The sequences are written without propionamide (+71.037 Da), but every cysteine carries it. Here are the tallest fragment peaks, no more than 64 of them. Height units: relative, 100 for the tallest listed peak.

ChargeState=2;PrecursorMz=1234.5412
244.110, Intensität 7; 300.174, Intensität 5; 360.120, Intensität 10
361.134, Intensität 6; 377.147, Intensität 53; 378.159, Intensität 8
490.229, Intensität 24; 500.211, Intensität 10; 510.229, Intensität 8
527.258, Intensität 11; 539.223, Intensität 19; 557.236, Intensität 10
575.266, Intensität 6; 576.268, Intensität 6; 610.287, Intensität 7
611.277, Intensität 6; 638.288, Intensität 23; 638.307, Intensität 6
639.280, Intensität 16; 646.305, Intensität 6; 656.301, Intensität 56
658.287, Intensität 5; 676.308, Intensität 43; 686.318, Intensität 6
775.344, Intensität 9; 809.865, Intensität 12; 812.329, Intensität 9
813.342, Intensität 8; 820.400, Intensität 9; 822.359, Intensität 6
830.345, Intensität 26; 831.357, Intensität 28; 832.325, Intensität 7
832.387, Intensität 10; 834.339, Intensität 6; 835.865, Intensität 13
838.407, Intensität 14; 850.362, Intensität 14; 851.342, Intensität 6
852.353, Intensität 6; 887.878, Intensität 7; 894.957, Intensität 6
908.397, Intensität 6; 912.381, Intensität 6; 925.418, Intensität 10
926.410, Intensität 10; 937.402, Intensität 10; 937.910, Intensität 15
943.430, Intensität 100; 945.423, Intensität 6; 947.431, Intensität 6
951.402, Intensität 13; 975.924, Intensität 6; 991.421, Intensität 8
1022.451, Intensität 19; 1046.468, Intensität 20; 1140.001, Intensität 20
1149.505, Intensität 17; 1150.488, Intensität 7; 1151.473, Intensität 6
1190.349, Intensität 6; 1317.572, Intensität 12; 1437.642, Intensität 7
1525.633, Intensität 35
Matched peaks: 377.147 = y3 +WGD | 490.229 = y4 +L | 676.308 = y5 +W | 850.362 = y6 +C | 951.402 = y7 +T | 1022.451 = y8 +A | 1151.473 = y9 +E | 1525.633 = y12 +PNY | 500.211 = b5 | 557.236 = b6 +G | 656.301 = b7 +V | 830.345 = b8 +C | 943.430 = b9 +L | 1317.572 = b12 +PNY | 658.287 = y5-H2O | 539.223 = b6-H2O | 638.288 = b7-H2O | 639.280 = b7-NH3 | 812.329 = b8-H2O | 925.418 = b9-H2O | 926.410 = b9-NH3 | 244.110 = internal WG | 361.134 = internal CW | 575.266 = internal TCWL
Putative IDs:
* EQGGQGVCLPNYEATCWLWGD (confidence 0.99)
Modifications: only the fixed ones; Error: +4.3 ppm; Organism: Homo sapiens; Specificity: one end was not made by the enzyme; Order not fixed by the main ion series: E1-Q5, P10-Y12, W19-D21

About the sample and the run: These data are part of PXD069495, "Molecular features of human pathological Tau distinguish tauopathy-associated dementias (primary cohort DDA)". The sample was taken from Homo sapiens. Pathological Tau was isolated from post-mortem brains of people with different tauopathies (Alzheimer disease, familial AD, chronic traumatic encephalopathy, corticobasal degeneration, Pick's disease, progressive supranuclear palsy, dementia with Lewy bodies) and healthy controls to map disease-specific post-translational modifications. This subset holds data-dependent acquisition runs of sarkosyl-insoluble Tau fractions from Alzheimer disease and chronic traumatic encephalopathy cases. Recorded for this sample: material: cerebral cortex; clinical group: Alzheimer disease; extract: sarkosyl-insoluble fraction. Peptides were produced with trypsin as the protease. Instrument for these spectra: timsTOF Pro.